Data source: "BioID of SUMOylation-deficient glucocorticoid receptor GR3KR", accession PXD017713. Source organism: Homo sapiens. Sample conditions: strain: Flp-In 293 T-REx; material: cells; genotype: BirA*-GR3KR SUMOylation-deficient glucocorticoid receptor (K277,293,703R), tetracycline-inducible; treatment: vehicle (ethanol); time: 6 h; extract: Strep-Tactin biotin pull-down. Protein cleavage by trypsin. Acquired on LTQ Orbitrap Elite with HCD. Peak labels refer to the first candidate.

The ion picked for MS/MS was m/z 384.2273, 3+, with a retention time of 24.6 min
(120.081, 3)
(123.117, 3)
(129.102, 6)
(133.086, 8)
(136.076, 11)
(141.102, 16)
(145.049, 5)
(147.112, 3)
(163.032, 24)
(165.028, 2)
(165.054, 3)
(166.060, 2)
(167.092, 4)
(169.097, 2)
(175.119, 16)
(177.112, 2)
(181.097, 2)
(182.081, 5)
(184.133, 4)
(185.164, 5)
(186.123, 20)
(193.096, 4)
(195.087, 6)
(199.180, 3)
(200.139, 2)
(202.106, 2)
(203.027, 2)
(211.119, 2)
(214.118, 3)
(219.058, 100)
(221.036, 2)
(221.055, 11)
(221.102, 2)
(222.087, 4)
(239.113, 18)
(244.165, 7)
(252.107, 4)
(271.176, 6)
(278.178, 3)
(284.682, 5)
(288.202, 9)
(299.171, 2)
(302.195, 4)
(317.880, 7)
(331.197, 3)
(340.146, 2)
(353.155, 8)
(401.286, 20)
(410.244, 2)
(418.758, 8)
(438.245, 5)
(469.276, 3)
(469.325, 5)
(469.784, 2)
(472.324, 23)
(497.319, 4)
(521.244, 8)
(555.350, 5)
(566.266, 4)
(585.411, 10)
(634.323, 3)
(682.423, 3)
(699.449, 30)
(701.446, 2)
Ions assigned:
m/z 175.119: y1
m/z 288.202: y2
m/z 401.286: y3
m/z 472.324: y4
m/z 585.411: y5
m/z 699.449: y6
m/z 418.758: y7^2+
m/z 214.118: b2
m/z 566.266: b5
m/z 271.176: y2-NH3
m/z 682.423: y6-NH3
m/z 410.244: y7-NH3^2+
m/z 186.123: a2
m/z 299.171: int NIA
m/z 353.155: int THN
Peptide: (+57.02)-GVTHNIALLR (70%)